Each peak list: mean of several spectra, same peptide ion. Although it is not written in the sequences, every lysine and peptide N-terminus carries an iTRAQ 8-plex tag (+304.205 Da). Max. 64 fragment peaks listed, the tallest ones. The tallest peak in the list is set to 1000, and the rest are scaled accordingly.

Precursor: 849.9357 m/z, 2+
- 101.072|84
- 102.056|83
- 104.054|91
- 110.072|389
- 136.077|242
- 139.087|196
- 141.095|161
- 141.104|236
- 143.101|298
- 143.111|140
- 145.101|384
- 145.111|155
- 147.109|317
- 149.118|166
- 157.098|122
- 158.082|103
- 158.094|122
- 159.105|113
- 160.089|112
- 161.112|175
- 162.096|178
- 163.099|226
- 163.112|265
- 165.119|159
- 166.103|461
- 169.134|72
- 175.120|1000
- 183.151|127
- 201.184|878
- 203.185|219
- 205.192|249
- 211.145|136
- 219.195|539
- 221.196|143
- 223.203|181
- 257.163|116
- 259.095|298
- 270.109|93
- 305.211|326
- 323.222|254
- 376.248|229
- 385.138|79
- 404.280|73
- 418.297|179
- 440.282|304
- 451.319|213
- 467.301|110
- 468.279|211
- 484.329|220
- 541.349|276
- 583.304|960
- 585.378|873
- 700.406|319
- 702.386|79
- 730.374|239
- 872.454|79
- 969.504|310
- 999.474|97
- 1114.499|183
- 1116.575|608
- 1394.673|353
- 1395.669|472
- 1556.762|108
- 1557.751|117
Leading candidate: YDFPGDDTPIVR (prob. 99%)
Molecular formula: C70[13C]7H115N18[15N]O24 | Share of listed intensity explained: 40% | Residues whose order the peaks leave open: G5-D6, P9-V11
Peak identities: 136.077 (Y immonium); 158.094 (y1-NH3); 175.120 (y1); 257.163 (y2-NH3); 270.109 (int PGD); 305.211 (whole tag); 385.138 (int PGDD); 440.282 (a1); 467.301 (y4-NH3); 468.279 (b1); 484.329 (y4); 583.304 (b2); 585.378 (y5); 700.406 (y6); 702.386 (a3); 730.374 (b3); 872.454 (y8); 969.504 (y9); 999.474 (b6); 1114.499 (b7); 1116.575 (y10)

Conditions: Sample: Escherichia coli. Peptides were fragmented with HCD.